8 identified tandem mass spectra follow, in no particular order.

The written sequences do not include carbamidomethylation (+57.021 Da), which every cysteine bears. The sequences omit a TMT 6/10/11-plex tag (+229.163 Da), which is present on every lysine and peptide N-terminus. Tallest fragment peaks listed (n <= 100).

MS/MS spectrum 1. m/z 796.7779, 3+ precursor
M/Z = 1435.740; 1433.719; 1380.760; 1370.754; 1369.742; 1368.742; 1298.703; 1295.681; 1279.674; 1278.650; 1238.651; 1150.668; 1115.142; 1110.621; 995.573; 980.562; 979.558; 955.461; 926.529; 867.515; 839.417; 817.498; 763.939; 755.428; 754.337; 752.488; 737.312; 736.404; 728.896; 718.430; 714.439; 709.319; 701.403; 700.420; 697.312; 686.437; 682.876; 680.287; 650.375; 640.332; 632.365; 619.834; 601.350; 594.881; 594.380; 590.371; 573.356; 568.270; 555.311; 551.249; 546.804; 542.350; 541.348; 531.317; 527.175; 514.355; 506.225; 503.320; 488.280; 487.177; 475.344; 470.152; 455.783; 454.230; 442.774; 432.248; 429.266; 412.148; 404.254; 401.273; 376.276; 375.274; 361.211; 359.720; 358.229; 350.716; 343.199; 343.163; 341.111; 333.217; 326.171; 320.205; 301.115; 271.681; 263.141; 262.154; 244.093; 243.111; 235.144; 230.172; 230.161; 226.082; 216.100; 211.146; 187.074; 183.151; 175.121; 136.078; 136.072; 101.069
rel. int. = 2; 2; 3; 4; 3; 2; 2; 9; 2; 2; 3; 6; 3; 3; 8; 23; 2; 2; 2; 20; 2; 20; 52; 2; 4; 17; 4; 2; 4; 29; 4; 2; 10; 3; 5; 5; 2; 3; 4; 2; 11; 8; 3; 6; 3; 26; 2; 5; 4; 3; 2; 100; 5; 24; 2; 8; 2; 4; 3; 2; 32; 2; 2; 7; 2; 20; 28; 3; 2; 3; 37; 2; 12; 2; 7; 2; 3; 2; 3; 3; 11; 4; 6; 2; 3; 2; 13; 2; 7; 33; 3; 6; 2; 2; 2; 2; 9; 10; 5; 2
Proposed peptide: QAIPLDQNEGIYVQDVK 99%
Calculated mass: 2387.3102 Da; Explained intensity: 63%; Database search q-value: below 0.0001; Protein match: Major vault protein (Mvp, Q62667); Species: Rattus norvegicus
Identified fragments: 376.28 y1, 475.34 y2, 590.37 y3, 718.43 y4, 359.72 y4++, 817.50 y5, 980.56 y6, 1150.67 y8, 358.23 b1, 429.27 b2, 542.35 b3, 752.49 b5, 867.52 b6, 995.57 b7, 1238.65 b9, 1295.68 b10, 700.42 y4-H2O, 701.40 y4-NH3, 350.72 y4-H2O++, 1278.65 b10-NH3, 401.27 a2, 514.36 a3, 183.15 internal IP-CO, 211.15 internal IP, 216.10 internal DQ-CO, 235.14 internal YV-CO, 243.11 internal QN, 244.09 internal DQ, 263.14 internal YV, 301.12 internal NEG, 326.17 internal PLD, 343.16 internal VQD, 454.23 internal PLDQ, 487.18 internal DQNE, 506.23 internal YVQD, 568.27 internal PLDQN, 697.31 internal PLDQNE, 136.08 immonium Y, 230.17 intact tag

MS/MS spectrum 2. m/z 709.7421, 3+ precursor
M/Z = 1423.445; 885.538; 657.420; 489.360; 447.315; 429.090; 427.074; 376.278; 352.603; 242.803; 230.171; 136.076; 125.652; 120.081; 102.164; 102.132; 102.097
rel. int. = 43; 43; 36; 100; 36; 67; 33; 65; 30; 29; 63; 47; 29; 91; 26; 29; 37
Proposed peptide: IISNLDYSDFQIIK 90%
Calculated mass: 2126.2029 Da; Explained intensity: 55%; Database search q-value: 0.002; Protein match: acylphosphatase (Acyp1, A0A0G2K899); Species: Rattus norvegicus
Identified fragments: 376.28 y1, 489.36 y2, 657.42 b4, 885.54 b6, 120.08 immonium F, 136.08 immonium Y, 230.17 intact tag

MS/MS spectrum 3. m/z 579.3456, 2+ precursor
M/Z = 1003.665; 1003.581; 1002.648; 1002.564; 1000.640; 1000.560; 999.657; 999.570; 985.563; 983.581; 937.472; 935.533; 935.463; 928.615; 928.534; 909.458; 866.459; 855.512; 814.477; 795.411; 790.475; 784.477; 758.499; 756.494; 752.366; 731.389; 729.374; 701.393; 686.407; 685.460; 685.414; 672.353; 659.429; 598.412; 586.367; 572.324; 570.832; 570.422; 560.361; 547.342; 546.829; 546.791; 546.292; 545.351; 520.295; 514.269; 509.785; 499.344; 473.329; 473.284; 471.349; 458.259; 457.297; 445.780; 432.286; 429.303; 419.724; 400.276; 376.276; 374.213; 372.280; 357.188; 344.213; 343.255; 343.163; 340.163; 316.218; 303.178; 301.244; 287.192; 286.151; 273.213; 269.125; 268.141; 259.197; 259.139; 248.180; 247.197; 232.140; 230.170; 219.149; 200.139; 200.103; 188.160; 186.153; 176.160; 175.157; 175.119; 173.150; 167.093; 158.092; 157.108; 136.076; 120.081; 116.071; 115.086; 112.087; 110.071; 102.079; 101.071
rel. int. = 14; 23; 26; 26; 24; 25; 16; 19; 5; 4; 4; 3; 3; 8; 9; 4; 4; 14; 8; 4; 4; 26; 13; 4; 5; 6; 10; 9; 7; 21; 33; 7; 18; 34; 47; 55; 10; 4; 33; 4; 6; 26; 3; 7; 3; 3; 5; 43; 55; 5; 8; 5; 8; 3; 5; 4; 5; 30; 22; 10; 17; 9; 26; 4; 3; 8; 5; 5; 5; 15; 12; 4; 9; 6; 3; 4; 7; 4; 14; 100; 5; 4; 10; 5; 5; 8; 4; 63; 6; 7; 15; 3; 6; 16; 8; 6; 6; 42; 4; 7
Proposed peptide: NIDLVAQR 99%
Calculated mass: 1156.6767 Da; Explained intensity: 36%; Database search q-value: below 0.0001
Identified fragments: 175.12 y1, 303.18 y2, 374.21 y3, 473.28 y4, 586.37 y5, 701.39 y6, 814.48 y7, 344.21 b1, 457.30 b2, 572.32 b3, 685.41 b4, 784.48 b5, 855.51 b6, 983.58 b7, 157.11 y1-H2O, 158.09 y1-NH3, 286.15 y2-NH3, 357.19 y3-NH3, 316.22 a1, 429.30 a2, 570.83 precursor-NH3++, 101.07 immonium Q, 112.09 immonium R-NH3, 230.17 intact tag

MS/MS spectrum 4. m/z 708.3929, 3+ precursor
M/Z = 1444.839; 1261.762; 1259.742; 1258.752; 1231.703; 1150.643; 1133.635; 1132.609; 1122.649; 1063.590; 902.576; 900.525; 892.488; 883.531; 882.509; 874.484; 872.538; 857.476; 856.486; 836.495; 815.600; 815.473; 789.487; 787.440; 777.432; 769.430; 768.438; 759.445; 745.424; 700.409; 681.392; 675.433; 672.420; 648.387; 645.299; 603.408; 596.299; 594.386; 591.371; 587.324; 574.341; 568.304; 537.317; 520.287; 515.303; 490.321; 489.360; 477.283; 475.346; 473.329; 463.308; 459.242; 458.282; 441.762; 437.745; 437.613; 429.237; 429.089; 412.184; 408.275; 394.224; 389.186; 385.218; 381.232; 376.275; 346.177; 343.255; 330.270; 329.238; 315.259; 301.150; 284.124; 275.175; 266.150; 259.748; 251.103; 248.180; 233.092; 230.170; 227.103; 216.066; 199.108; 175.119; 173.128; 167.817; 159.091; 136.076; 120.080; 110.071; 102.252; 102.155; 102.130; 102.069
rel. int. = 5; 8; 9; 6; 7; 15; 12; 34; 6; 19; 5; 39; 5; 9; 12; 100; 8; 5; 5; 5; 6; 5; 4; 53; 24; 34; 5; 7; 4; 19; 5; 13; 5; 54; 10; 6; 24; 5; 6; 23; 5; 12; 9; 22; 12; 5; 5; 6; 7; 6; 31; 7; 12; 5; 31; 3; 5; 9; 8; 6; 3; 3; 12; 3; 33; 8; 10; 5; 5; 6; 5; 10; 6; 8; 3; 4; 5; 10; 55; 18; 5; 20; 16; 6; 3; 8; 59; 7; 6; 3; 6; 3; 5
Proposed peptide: IDELSLYSVPEGQSK 99%
Calculated mass: 2122.1563 Da; Explained intensity: 62%; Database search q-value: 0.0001; Protein match: MICOS complex subunit (Apoo, M0R7V3); Species: Rattus norvegicus
Identified fragments: 376.28 y1, 463.31 y2, 591.37 y3, 648.39 y4, 777.43 y5, 874.48 y6, 437.75 y6++, 343.26 b1, 458.28 b2, 587.32 b3, 700.41 b4, 787.44 b5, 900.53 b6, 1063.59 b7, 574.34 y3-NH3, 429.24 y6-NH3++, 769.43 b5-H2O, 882.51 b6-H2O, 1132.61 b8-H2O, 315.26 a1, 759.45 a5, 199.11 internal PE-CO, 227.10 internal PE, 233.09 internal YS-H2O, 251.10 internal YS, 284.12 internal PEG, 412.18 internal PEGQ, 136.08 immonium Y, 230.17 intact tag

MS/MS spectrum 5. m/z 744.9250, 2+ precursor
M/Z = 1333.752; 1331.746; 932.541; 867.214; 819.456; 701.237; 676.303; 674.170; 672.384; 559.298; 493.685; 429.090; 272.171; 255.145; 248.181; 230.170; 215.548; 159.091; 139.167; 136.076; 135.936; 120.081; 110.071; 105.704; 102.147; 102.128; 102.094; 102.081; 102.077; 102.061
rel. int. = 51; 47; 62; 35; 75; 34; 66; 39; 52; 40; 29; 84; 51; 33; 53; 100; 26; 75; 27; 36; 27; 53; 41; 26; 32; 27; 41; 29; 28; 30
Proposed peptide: AEELFLWVPR 99%
Calculated mass: 1487.8339 Da; Explained intensity: 33%; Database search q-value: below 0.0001; Protein match: Actin-histidine N-methyltransferase (Setd3, G3V6U9); Species: Rattus norvegicus
Identified fragments: 272.17 y2, 559.30 b3, 672.38 b4, 819.46 b5, 932.54 b6, 255.15 y2-NH3, 120.08 immonium F, 159.09 immonium W

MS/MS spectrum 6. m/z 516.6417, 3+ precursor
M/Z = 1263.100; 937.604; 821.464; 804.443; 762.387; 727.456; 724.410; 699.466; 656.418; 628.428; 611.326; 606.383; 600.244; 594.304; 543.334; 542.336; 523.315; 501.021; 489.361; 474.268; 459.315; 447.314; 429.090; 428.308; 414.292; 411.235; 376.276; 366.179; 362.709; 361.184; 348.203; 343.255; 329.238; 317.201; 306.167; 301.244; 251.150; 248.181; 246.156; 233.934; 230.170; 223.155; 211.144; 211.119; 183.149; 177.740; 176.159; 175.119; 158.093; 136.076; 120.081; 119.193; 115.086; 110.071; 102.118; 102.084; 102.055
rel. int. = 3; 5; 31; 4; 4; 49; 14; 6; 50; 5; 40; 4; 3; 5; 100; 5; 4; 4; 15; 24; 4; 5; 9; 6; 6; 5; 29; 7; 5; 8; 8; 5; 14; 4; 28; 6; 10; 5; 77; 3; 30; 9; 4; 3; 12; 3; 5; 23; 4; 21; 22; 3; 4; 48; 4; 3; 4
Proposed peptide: VVDLAPLHLDAR 99%
Calculated mass: 1546.9034 Da; Explained intensity: 77%; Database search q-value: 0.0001; Protein match: General transcription factor IIIC subunit 3 (Gtf3c3, D4A7Q9); Species: Rattus norvegicus
Identified fragments: 175.12 y1, 246.16 y2, 361.18 y3, 474.27 y4, 611.33 y5, 306.17 y5++, 724.41 y6, 362.71 y6++, 821.46 y7, 411.24 y7++, 329.24 b1, 428.31 b2, 543.33 b3, 656.42 b4, 727.46 b5, 158.09 y1-NH3, 594.30 y5-NH3, 804.44 y7-NH3, 301.24 a1, 628.43 a4, 183.15 internal PL-CO, 211.14 internal PL, 223.16 internal LH-CO, 251.15 internal LH, 348.20 internal PLH, 366.18 internal HLD, 110.07 immonium H, 230.17 intact tag

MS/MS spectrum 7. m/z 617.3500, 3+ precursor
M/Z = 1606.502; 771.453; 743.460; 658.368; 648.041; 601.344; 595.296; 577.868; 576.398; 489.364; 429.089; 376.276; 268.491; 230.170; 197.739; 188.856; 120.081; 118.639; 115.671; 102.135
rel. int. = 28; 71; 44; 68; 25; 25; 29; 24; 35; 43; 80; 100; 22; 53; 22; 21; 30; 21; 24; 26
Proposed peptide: ELEGLLQDM[Oxidation]SIK 99%
Calculated mass: 1849.0272 Da; Explained intensity: 56%; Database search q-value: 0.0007; Protein match: MIA SH3 domain ER export factor 3 (Mia3, A0ABK0LMS4); Species: Rattus norvegicus
Identified fragments: 376.28 y1, 489.36 y2, 576.40 y3, 601.34 b3, 658.37 b4, 771.45 b5, 743.46 a5, 230.17 intact tag

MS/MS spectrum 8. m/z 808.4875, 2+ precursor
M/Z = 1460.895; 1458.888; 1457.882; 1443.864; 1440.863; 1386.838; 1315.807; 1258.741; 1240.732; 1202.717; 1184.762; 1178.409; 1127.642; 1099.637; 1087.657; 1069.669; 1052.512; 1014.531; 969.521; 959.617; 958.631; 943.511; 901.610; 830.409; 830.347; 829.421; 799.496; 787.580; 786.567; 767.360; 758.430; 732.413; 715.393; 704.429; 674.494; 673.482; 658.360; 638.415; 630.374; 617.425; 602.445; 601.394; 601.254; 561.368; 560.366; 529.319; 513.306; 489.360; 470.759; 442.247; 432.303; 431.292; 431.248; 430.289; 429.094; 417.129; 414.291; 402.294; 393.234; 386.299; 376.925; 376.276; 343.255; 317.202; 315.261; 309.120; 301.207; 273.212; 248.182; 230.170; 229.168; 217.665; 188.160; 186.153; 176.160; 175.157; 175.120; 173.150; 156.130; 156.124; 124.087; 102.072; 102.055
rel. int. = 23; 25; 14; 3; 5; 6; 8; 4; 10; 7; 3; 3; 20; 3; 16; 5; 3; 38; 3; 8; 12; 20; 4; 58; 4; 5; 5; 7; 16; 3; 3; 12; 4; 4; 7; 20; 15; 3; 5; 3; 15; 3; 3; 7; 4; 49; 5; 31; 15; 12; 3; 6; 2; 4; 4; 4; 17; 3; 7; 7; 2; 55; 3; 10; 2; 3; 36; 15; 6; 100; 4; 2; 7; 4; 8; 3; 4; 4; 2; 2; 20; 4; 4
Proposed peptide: ALDEGDIALLK 99%
Calculated mass: 1614.9598 Da; Explained intensity: 54%; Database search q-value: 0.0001; Protein match: 26S proteasome regulatory subunit 7 (Psmc2, Q63347); Species: Rattus norvegicus
Identified fragments: 376.28 y1, 489.36 y2, 602.45 y3, 673.48 y4, 786.57 y5, 1087.66 y8, 301.21 b1, 414.29 b2, 529.32 b3, 658.36 b4, 830.41 b6, 1014.53 b8, 273.21 a1, 386.30 a2, 417.13 internal DEGD, 102.06 immonium E, 230.17 intact tag

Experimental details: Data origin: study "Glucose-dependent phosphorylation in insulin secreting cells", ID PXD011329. Derived from Rattus norvegicus. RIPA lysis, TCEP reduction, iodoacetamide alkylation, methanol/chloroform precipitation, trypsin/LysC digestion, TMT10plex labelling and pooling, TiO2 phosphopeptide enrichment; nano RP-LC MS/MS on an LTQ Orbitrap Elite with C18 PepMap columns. Proteins were proteolysed with trypsin. Recorded on LTQ Orbitrap Elite.